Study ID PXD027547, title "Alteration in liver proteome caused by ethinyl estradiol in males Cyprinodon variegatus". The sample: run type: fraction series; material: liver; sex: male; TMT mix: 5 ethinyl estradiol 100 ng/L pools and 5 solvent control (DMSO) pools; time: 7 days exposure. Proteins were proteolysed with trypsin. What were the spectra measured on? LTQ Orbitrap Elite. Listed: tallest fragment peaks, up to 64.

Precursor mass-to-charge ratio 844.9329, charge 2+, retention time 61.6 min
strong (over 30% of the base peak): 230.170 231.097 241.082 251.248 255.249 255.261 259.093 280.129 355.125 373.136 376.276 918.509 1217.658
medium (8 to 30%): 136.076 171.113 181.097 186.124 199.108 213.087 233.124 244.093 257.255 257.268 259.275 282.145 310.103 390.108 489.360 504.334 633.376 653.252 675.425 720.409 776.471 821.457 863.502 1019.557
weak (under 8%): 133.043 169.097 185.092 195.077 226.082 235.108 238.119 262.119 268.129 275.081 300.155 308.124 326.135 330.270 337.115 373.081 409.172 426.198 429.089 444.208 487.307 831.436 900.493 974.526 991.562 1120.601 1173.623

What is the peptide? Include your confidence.
EENVPTTPTSEQK(+229.16) (99%)

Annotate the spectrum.
y1 376.276
y2 504.334
y3 633.376
y4 720.409
y5 821.457
y6 918.509
y7 1019.557
y8 1120.601
y9 1217.658
b2 259.093
b3 373.136
y2-NH3 487.307
y6-H2O 900.493
b2-H2O 241.082
b3-H2O 355.125
a2 231.097
internal PT-CO 171.113
internal PT-H2O 181.097
internal PT 199.108
internal EN-H2O 226.082
internal EN 244.093
internal PTT-H2O 282.145
internal PTT 300.155
cleaved tag 230.170

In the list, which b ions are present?
b2 and b3.

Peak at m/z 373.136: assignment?
The peak at m/z 373.136 is assigned to b3, which represents the first 3 residues (EEN), charge 1+.